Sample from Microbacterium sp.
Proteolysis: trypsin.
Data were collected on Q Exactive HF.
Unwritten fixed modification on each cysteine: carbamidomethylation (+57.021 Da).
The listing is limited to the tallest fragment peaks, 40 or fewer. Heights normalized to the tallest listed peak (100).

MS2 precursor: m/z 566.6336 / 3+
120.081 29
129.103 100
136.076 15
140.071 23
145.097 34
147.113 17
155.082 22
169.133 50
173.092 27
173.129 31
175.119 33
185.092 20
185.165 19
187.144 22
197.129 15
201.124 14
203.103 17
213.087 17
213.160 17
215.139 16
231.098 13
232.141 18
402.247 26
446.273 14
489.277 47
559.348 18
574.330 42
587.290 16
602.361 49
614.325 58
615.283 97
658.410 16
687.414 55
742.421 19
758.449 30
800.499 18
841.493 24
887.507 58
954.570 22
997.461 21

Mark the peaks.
{"175.119": "y1", "232.141": "y2", "489.277": "y5", "587.290": "a6", "602.361": "y6", "615.283": "b6", "758.449": "y8", "997.461": "b10"}

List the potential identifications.
RDASGQPVEGVIGSIGR
Confidence: 0.90
Could also be: RDASGQPIDGVIGSIGR (confidence 0.05)
Probable second peptide in the scan: ATEETLVLVKPDGVAR, 3+, precursor 566.65. Ions: b2 173.092, y4 402.247, y6 614.325, y7 742.421, y8 841.493, y9 954.570